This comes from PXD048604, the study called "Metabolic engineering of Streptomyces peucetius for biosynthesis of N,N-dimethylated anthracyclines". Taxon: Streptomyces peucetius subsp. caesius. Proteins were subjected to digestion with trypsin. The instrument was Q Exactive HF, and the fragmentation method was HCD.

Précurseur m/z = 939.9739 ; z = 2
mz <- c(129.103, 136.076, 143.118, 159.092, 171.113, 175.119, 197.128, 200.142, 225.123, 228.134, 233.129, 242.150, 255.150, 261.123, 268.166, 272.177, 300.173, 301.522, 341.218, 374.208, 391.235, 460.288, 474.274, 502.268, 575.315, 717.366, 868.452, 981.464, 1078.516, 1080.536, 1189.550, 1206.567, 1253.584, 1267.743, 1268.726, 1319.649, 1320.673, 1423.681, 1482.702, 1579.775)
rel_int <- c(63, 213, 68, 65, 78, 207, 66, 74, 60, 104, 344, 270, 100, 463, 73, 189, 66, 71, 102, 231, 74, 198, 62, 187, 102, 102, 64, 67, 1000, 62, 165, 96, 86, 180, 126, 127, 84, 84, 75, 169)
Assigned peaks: 175.12 y_1+ +R, 460.29 y_4+ +AIT, 575.32 y_5+ +D, 981.46 y_9+, 1078.52 y_10+ +P, 1206.57 y_11+ +Q, 1319.65 y_12+ +L, 1579.78 y_14+ +PY, 300.17 b_2+ +WL, 1189.55 y_11-NH3+, 272.18 a_2+, 233.13 PY-CO internal, 242.15 LQ internal, 261.12 PY internal, 374.21 LPY internal, 502.27 PYLQ internal, 136.08 Y immonium, 159.09 W immonium
Peptide candidates: {"WLPYLQPYGADDAITR": "99%"}
Elemental formula: C88H127N21O25; Calculated mass: 1877.9312 Da; Error: +1.1 ppm; Intensity explained: 69%; Backbone bonds with an ion: 8 of 15; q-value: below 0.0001; From protein: HNH endonuclease (OGH68_12100, A0ABY6IL17); Organism: Streptomyces peucetius